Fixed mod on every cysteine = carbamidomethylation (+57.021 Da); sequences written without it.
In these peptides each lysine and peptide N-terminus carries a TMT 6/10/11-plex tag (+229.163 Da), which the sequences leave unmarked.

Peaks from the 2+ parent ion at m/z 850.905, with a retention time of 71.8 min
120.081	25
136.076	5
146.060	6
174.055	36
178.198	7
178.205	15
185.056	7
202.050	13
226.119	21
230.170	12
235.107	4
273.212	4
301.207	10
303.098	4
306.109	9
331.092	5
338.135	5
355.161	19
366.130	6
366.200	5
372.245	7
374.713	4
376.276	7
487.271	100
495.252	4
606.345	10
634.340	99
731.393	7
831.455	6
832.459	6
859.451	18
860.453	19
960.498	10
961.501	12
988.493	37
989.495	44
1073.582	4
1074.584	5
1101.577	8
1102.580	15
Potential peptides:
- AADFPQELFSW[Dioxidation]E: 90%
Theoretical neutral mass: 1699.7933 Da | Share of listed intensity explained: 77% | Bond coverage: 9 of 11 | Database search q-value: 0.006 | Organism: Mus musculus | Observed mass: 1699.795 Da | Residues whose order the peaks leave open: F9-S10, W11-E12
Peaks accounted for: {"b3": 487.271, "b4": 634.340, "b7+i": 989.495, "b7": 988.493, "immonium F": 120.081, "int PQ": 226.119, "int PQE": 355.161, "b6+i": 860.453, "b6": 859.451, "tag ion": 230.170, "a7+i": 961.501, "a4": 606.345, "a7": 960.498, "b1": 301.207, "int SW[Dioxidation]": 306.109, "b8": 1101.577, "b2": 372.245, "b5": 731.393, "y2": 366.130, "a6+i": 832.459, "a6": 831.455, "a1": 273.212, "int FS": 235.107, "a8": 1073.582}

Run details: The sample is from Mus musculus. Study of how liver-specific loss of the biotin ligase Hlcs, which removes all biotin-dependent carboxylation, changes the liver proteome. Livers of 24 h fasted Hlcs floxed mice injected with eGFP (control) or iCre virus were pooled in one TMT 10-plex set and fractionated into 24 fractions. Experimental condition: run type: fraction series; material: liver; genotype: Hlcs floxed; time: 24 h fasted; tmt mix: eGFP-injected control and iCre-injected Hlcs liver knockout; fraction: 2. Proteins were subjected to digestion with trypsin. Recorded with HCD fragmentation (instrument: Orbitrap Fusion Lumos).